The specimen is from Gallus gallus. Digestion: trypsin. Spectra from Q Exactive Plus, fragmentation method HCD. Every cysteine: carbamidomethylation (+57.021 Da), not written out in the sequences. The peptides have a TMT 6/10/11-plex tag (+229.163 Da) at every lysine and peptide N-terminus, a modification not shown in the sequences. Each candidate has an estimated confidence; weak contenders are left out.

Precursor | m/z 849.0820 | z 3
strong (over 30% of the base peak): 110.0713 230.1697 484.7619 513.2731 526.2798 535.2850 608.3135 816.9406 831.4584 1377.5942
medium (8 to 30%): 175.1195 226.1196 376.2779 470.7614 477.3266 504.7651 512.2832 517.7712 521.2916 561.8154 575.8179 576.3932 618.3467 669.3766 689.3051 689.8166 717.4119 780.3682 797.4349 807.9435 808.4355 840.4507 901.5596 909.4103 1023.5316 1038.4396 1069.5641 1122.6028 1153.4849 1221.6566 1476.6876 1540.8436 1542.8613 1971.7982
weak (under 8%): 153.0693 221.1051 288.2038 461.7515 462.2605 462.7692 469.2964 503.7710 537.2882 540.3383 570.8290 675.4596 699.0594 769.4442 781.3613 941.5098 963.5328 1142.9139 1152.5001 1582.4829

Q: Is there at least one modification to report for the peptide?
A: No, none.

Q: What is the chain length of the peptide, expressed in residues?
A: Length: 21 residues.

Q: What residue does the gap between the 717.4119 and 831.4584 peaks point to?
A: The spacing of 114.0465 matches asparagine (N), whose residue mass is 114.0429.

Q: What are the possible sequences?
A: SMGLVNHTVPQNEEGDAAYQR (very strong)

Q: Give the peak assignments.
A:
m/z 175.1195: y1
m/z 537.2882: y4
m/z 608.3135: y5
m/z 780.3682: y7
m/z 909.4103: y8
m/z 1038.4396: y9
m/z 1152.5001: y10
m/z 1377.5942: y12
m/z 689.3051: y12^2
m/z 1476.6876: y13
m/z 618.3467: b4
m/z 717.4119: b5
m/z 831.4584: b6
m/z 484.7619: b7^2
m/z 1069.5641: b8
m/z 535.2850: b8^2
m/z 526.2798: b8-H2O^2
m/z 575.8179: b9-H2O^2
m/z 226.1196: internal-PQ
m/z 110.0713: immonium H
m/z 230.1697: tag ion

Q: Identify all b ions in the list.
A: b4, b5, b6, b7 and b8.

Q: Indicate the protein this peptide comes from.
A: Enoyl-CoA hydratase domain containing 2 (ECHDC2, F1NSS6), residues 197 to 217.

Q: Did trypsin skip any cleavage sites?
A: None were missed.